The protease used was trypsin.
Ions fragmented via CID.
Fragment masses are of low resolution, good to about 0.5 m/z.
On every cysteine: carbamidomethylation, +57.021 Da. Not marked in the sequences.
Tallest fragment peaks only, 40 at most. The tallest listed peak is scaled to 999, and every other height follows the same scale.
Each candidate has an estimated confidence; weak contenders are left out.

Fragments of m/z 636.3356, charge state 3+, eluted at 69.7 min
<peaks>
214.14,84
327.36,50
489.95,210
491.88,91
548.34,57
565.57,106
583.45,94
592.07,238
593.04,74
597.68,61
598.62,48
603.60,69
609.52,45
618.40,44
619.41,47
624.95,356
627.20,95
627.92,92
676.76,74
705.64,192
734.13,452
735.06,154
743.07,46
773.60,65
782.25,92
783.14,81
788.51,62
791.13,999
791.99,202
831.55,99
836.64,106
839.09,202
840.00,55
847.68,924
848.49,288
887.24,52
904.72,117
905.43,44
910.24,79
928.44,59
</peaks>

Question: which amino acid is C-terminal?
R, that is, arginine.

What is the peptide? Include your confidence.
VNINGGAVSIGHPIGMSGAR, 0.99

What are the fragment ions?
791.13 y17^2, 847.68 y18^2, 734.13 y16^2, 592.07 y12^2, 489.95 y16^3, 705.64 y15^2, 904.72 y19^2, 565.57 y18^3, 831.55 b18^2, 491.88 y10^2 or b11^2, 214.14 b2, 676.76 y14^2, 603.60 y19^3, 788.51 y8, 548.34 y11^2, 327.36 b3

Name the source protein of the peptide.
acetyl-CoA C-acetyltransferase (A0A8W8J328), residues 362 to 381 (other genes whose proteins hold it: 4).

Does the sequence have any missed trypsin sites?
Count: 0.